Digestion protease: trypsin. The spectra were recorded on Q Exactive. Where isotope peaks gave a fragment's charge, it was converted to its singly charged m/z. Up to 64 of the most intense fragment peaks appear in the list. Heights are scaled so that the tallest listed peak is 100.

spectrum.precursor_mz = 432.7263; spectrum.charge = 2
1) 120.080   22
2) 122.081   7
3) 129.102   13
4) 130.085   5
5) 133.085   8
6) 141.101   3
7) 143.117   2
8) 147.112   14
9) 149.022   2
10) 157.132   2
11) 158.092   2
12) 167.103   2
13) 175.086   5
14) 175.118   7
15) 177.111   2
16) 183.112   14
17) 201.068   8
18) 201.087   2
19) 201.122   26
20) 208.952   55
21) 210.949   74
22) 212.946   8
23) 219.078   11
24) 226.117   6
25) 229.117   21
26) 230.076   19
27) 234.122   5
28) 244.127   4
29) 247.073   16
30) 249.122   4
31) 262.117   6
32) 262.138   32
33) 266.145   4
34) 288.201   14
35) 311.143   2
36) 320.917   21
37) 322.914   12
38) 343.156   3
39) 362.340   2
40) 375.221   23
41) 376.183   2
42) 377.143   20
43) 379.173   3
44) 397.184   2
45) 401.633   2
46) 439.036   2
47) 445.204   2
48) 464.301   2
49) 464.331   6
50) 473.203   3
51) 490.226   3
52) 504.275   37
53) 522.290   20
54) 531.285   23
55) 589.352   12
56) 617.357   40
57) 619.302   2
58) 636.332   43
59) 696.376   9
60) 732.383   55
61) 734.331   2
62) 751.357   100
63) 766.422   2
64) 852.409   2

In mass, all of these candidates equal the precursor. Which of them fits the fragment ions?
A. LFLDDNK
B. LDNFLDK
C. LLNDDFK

Selected: B, LDNFLDK.

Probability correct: 99%
Matched peaks: 120.080 (F immonium) | 129.102 (y1-H2O) | 130.085 (y1-NH3) | 147.112 (y1) | 201.122 (a2) | 229.117 (b2) | 230.076 (DN internal) | 234.122 (NF-CO internal) | 244.127 (y2-H2O) | 262.117 (NF internal) | 262.138 (y2) | 343.156 (b3) | 375.221 (y3) | 376.183 (y6++) | 377.143 (DNF internal) | 473.203 (b4-NH3) | 490.226 (b4) | 504.275 (y4-H2O) | 522.290 (y4) | 619.302 (y5-NH3) | 636.332 (y5) | 734.331 (y6-NH3) | 751.357 (y6)